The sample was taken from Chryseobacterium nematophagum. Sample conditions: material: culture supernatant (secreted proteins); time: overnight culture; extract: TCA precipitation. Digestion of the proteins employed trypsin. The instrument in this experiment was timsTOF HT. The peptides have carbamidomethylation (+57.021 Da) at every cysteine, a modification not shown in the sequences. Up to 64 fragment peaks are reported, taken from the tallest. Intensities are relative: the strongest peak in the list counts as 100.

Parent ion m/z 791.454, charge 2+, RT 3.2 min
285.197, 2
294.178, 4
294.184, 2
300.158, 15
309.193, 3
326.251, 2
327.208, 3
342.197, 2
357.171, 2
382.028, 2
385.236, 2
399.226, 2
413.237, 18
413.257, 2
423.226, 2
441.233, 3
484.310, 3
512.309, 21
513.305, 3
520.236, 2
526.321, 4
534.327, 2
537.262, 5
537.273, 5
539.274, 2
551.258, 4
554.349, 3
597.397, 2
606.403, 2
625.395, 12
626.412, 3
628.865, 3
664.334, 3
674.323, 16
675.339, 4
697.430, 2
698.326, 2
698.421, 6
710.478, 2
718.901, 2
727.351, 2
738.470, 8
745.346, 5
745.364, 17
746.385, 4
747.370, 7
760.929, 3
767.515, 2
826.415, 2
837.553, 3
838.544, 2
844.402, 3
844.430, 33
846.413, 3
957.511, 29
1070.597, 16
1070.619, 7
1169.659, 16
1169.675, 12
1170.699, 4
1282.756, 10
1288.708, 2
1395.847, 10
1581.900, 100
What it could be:
1. ADIIVLLVAHNEFK | 99%
PTMs: none | Molecular formula: C74H120N18O20 | Bonds covered: 11 of 13 | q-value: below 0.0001 | Precursor neutral mass: 1580.893 Da
Assignments:
1581.900  prec
844.430  y7
957.511  y8
512.309  b5
413.237  b4
745.364  y6
674.323  y5
1070.597  y9
300.158  b3
1169.675  y10
625.395  b6
1282.756  y11
1395.847  y12
738.470  b7
698.421  y12²⁺
537.262  y4
484.310  a5
837.553  b8
423.226  y3
826.415  y7-H2O
294.184  y2
597.397  a6
710.478  a7
520.236  y4-NH3
1288.708  b12
727.351  y6-H2O